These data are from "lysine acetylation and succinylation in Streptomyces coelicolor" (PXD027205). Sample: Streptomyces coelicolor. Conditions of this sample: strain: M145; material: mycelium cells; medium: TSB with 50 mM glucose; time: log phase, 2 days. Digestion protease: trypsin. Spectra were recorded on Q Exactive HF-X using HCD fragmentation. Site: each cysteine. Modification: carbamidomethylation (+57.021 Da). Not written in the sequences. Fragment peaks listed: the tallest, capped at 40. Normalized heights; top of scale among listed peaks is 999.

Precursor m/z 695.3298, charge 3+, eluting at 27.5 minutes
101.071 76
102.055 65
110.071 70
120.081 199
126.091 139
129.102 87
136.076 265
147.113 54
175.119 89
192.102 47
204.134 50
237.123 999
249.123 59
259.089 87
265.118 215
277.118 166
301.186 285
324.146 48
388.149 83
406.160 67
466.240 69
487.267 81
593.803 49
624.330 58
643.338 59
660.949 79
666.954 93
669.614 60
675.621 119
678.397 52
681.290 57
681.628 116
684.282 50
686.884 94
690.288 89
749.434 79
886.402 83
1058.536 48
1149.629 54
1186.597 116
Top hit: TYEEFEVGATYK[Acetyl]HWPGK
Posterior probability: 99%
Elemental formula: C98H134N22O29
Error: -0.5 ppm
Matched intensity: 70%
Cleavages seen: 9 of 16
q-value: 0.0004
Measured neutral mass: 2082.968 Da
Marked peaks: 237.123: a2; 301.186: y3; 136.076: immonium Y; 265.118: b2; 120.081: immonium F; 277.118: internal-EF; 126.091: immonium K(ac)-NH3; 1186.597: y10; 129.102: y1-H2O; 388.149: internal-EEF-H2O; 487.267: y4; 110.071: immonium H; 406.160: internal-EEF; 102.055: immonium E; 643.338: y11^2; 249.123: internal-EF-CO; 624.330: y5; 147.113: y1; 204.134: y2; 593.803: y10^2; 1058.536: y8; 324.146: internal-HW